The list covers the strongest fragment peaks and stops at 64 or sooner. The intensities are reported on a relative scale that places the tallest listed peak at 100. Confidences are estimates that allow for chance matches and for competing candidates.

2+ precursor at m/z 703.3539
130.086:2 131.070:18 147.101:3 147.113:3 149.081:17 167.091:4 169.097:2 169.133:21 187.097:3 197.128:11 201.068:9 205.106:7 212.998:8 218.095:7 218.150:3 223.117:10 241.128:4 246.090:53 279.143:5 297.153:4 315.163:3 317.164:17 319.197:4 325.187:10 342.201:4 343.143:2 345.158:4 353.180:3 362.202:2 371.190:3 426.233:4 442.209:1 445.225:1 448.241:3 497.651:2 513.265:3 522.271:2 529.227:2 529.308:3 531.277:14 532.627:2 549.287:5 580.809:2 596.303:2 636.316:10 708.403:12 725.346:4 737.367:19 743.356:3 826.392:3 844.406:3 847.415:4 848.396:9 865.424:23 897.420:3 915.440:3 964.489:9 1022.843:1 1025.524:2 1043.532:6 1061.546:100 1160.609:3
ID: GGMVPVQTSTETAK (prob. 99%)
Mods: none
Calculated monoisotopic mass: 1404.6919 Da
Share of listed intensity explained: 70%
Bond coverage: 11 of 13
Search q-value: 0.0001
Protein match: Proliferation marker protein Ki-67 (Mki67, E9PVX6)
Position in protein: 300-313
Precursor neutral mass: 1404.693 Da
Peak labels: y1-17 (130.086); y1 (147.113); int(VP-28) (169.133); int(VP) (197.128); a3 (218.095); y2 (218.150); b3 (246.090); a4 (317.164); y3 (319.197); int(PVQ) (325.187); b4 (345.158); int(PVQT) (426.233); b5 (442.209); y4 (448.241); int(PVQTS) (513.265); y10-18^2+ (522.271); y10^2+ (531.277); y5 (549.287); y11^2+ (580.809); y6 (636.316); y7 (737.367); y8-18 (847.415); y8-17 (848.396); y8 (865.424); y9 (964.489); y10-18 (1043.532); y10 (1061.546); y11 (1160.609)

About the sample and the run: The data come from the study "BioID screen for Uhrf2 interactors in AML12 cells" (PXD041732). Taxon: Mus musculus. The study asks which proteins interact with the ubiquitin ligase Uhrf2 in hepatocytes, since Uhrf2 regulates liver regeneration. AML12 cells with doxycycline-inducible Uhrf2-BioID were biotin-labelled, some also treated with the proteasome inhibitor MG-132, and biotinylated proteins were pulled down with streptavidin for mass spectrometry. Enzyme: trypsin. For these measurements the instrument was Q Exactive HF.